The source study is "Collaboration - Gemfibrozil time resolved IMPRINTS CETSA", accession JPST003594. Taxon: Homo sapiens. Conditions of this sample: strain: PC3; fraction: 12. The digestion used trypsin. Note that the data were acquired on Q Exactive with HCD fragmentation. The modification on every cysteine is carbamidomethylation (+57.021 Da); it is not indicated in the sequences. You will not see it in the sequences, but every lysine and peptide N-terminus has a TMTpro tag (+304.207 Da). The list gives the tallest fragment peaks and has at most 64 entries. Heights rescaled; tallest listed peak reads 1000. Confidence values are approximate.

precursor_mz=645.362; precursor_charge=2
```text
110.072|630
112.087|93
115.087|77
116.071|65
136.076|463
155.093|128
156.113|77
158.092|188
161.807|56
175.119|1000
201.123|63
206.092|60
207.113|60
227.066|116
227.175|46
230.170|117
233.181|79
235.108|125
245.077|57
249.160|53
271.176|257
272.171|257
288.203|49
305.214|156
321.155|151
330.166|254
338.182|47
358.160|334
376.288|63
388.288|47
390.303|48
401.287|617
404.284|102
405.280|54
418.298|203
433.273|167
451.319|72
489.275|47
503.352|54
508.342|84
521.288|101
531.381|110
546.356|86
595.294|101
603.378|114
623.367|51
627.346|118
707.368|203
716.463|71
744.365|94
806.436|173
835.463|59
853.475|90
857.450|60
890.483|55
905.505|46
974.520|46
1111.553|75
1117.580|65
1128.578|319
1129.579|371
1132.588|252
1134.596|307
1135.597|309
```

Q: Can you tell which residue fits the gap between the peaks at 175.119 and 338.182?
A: Spacing 163.063 -> tyrosine (Y), residue mass 163.063.

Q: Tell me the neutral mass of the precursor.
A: Subtract 1.00728 from the m/z and multiply the result by 2: 1288.709 Da.

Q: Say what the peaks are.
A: 175.119 -> y_1; 136.076 -> Y immonium; 158.092 -> y_1-NH3; 433.273 -> b_1; 305.214 -> intact tag; 321.155 -> y_2-NH3; 603.378 -> b_3; 744.365 -> y_6; 112.087 -> R-NH3 immonium; 853.475 -> b_5; 546.356 -> b_2; 857.450 -> y_7; 835.463 -> b_5-H2O; 405.280 -> a_1; 338.182 -> y_2

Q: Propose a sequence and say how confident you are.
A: QLGYSVYR
Est. probability: 0.99

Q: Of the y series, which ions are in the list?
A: y1, y2, y6 and y7.

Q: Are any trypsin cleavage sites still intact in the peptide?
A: The peptide contains none.